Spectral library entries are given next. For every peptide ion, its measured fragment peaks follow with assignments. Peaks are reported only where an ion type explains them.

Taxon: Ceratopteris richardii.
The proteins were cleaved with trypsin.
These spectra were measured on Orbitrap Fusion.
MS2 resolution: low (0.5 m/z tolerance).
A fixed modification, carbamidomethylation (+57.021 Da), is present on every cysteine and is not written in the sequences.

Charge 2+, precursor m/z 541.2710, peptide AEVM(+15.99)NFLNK
(441.2 999) y7^2
(531.8 790) parent-H2O^2
(881.2 477) y7
(782.2 269) y6
(635.2 252) y5
(882.1 238) y7 13C
(261.0 228) y2
(821.1 178) b7
(505.8 162) y8^2
(521.2 156) y4
(374.2 151) y3
(935.1 144) b8
(783.2 136) y6 13C
(691.0 135) b6-NH3
(201.1 116) b2
(447.1 114) b4
Confidence in the match: 99%

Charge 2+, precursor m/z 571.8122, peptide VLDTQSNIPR
(562.6 999) parent-H2O^2
(930.4 861) y8
(272.2 815) y2
(871.3 725) b8
(872.4 368) b8 13C
(931.4 342) y8 13C
(586.3 321) y5
(815.5 212) y7
(557.2 205) b5
(385.2 145) y3
(587.3 134) y5 13C
(429.2 127) b4
(213.2 122) b2
(714.4 122) y6
(522.3 106) y9^2
(499.3 95) y4
(758.4 93) b7
(328.2 81) b3
(294.2 80) y5^2
Confidence in the match: 99%

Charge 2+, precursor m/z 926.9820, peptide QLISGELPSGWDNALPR
(1112.6 999) y10
(1113.6 406) y10 13C
(918.1 322) parent-H2O^2
(1225.6 160) y11
(741.4 152) b7
(1498.7 151) y14
(1451.7 146) b14-NH3
(1226.7 118) y11 13C
(1450.7 87) b14-H2O
(611.2 85) b6-NH3
(1581.7 83) b15
(724.4 82) b7-NH3
(1411.7 73) y13
(1499.7 67) y14 13C
(723.4 59) b7-H2O
(628.4 58) b6
(570.4 54) y5
(1452.7 54) b14-NH3 13C
(1015.4 51) y9
(685.4 48) y6
(908.6 47) b9-NH3
Confidence in the match: 99%